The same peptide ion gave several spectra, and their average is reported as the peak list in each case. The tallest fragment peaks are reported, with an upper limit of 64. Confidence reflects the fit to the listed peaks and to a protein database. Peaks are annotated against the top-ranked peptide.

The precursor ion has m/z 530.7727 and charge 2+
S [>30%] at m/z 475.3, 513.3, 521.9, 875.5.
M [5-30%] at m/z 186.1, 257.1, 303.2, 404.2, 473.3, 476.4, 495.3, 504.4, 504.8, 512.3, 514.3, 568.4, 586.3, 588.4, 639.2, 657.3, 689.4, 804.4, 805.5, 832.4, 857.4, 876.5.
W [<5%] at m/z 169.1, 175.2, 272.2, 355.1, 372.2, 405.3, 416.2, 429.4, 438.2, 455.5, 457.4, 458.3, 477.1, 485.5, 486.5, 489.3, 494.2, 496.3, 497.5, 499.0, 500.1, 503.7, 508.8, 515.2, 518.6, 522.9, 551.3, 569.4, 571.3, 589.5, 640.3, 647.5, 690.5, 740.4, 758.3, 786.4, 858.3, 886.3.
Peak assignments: 175.2 is y1 +R, 303.2 is y2 +Q, 404.2 is y3 +T, 475.3 is y4 +A, 588.4 is y5 +L, 689.4 is y6 +T, 804.4 is y7 +D, 875.5 is y8 +A, 186.1 is b2 +GQ, 257.1 is b3 +A, 372.2 is b4 +D, 473.3 is b5 +T, 586.3 is b6 +L, 657.3 is b7 +A, 758.3 is b8 +T, 571.3 is y5-NH3, 786.4 is y7-H2O, 857.4 is y8-H2O, 169.1 is b2-NH3, 355.1 is b4-NH3, 568.4 is b6-H2O, 740.4 is b8-H2O, 521.9 is prec-H2O++, 405.3 is y3 M+1, 476.4 is y4 M+1, 589.5 is y5 M+1, 690.5 is y6 M+1, 805.5 is y7 M+1, 858.3 is y8-H2O M+1, 876.5 is y8 M+1
Best hit: GQADTLATQR
Certainty: 99%
Competing matches: none close
PTMs: none; Matched intensity: 66%; From protein: Eukaryotic translation initiation factor 3 subunit A (tif32, O74760); Location: 572-581; Organism: Schizosaccharomyces pombe; Order not shown by the fragments: G1-Q2

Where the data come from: Origin (species): Schizosaccharomyces pombe. Spectra were acquired by CID fragmentation. Fragments were measured at unit resolution, so match them within 0.5 m/z.